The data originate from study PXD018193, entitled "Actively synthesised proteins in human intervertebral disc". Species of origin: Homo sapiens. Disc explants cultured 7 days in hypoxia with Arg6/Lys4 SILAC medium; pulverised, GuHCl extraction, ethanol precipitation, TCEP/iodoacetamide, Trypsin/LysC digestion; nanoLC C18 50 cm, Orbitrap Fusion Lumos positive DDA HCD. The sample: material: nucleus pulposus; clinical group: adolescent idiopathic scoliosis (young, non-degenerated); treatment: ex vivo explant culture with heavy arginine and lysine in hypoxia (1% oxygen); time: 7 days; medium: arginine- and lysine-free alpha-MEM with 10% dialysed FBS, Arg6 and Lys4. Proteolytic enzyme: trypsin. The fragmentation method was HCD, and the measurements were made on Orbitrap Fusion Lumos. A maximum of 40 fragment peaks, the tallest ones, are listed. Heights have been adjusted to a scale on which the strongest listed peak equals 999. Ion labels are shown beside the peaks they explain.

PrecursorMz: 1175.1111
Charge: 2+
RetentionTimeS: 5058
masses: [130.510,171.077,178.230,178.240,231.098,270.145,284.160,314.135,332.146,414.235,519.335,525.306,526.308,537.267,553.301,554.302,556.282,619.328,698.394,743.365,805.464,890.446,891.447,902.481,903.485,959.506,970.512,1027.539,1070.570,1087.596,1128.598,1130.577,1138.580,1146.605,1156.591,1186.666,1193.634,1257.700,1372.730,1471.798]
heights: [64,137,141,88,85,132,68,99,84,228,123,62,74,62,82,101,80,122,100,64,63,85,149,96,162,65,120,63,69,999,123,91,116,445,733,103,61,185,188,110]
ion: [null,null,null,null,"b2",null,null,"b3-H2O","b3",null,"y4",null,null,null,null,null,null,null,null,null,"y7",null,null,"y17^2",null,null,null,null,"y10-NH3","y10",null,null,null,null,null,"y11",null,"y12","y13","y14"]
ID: TETITGFQVDAVPANGQTPIQR[+6.0201]
Estimated probability: 90%
Competing matches: nothing close
Modifications: a heavy SILAC label on R22; Chemical formula: C95[13C]6H163N29O35; Calculated monoisotopic mass: 2348.2068 Da; Precursor error: +0.4 ppm; Share of listed intensity explained: 37%; Bond coverage: 10 of 21; Protein match: Fibronectin (FN1, P02751); Taxon: Homo sapiens; Neutral mass: 2348.208 Da; Residues the ladder does not order: T1-E2, I4-T5, G6-Q8, P13-N15, G16-T18, P19-R22